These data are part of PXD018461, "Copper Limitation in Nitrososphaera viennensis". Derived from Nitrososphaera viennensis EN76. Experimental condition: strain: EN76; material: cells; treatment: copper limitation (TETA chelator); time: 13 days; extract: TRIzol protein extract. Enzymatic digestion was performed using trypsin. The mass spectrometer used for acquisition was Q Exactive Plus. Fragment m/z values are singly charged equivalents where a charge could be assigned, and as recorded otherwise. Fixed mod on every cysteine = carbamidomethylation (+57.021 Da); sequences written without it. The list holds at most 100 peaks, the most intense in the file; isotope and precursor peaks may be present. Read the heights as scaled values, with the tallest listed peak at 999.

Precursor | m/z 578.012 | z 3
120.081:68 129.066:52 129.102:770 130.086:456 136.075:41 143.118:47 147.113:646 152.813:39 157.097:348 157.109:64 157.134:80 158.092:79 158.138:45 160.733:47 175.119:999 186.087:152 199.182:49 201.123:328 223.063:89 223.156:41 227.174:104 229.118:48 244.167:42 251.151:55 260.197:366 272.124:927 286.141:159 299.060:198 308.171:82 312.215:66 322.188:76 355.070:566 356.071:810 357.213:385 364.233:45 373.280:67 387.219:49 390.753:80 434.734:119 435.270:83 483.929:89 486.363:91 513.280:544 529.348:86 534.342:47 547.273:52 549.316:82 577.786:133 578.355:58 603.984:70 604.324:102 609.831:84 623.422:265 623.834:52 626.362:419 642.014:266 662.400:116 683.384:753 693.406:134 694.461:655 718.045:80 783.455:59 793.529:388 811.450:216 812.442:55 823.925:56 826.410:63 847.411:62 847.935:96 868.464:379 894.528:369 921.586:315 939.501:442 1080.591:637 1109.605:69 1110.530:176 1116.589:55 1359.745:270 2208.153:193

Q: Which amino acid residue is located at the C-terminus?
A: That is lysine (K).

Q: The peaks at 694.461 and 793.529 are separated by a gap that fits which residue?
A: It works out to 99.068, which fits valine (V) (residue mass 99.068).

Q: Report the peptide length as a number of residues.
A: Number of residues: 16.

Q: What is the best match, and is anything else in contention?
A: {"LRQDLGQGAVAHLILK": "99%"}

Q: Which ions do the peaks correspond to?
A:
* 147.113 = y1
* 260.197 = y2
* 373.280 = y3
* 486.363 = y4
* 623.422 = y5
* 312.215 = y5(2+)
* 694.461 = y6
* 793.529 = y7
* 921.586 = y9
* 513.280 = b4
* 626.362 = b5
* 683.384 = b6
* 811.450 = b7
* 868.464 = b8
* 434.734 = b8(2+)
* 939.501 = b9
* 1109.605 = b11
* 623.834 = b12(2+)
* 1359.745 = b13
* 129.102 = y1-18
* 130.086 = y1-17
* 286.141 = internal DLG
* 308.171 = internal VAH
* 322.188 = internal AHL
* 364.233 = internal HLI
* 435.270 = internal AHLI